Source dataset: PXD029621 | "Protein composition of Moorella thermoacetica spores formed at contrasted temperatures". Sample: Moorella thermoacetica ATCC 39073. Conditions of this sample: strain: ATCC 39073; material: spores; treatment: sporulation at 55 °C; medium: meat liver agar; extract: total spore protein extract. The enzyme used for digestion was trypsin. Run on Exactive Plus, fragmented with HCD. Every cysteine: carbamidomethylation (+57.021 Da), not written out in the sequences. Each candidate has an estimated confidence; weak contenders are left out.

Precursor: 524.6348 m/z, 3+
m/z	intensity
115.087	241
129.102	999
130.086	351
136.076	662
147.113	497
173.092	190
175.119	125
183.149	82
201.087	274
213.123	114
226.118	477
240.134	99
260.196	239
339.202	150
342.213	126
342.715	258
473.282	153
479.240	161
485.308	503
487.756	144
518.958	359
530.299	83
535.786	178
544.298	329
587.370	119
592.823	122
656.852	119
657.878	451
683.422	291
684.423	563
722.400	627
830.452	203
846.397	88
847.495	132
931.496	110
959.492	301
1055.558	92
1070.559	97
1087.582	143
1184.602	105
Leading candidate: KESNRPVYIPQIK 0.99
Modified residues: none
Molecular formula: C71H118N20O20
Monoisotopic mass: 1570.8831 Da
Precursor mass error: -0.4 ppm
Intensity explained: 67%
Bonds covered: 8 of 12
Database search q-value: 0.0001
Neutral mass: 1570.883 Da
Residues whose order the peaks leave open: N4-Y8
Assignments: 129.102: y1-H2O; 130.086: y1-NH3; 136.076: immonium Y; 147.113: y1; 173.092: b3++; 226.118: internal PQ; 240.134: b2-H2O; 260.196: y2; 339.202: internal IPQ; 479.240: b8-NH3++; 485.308: y4; 487.756: b8++; 518.958: parent-NH3+++; 535.786: b9-NH3++; 544.298: b9++; 592.823: b10++; 656.852: b11++; 657.878: y11++; 722.400: y12++; 1070.559: b9-NH3; 1087.582: b9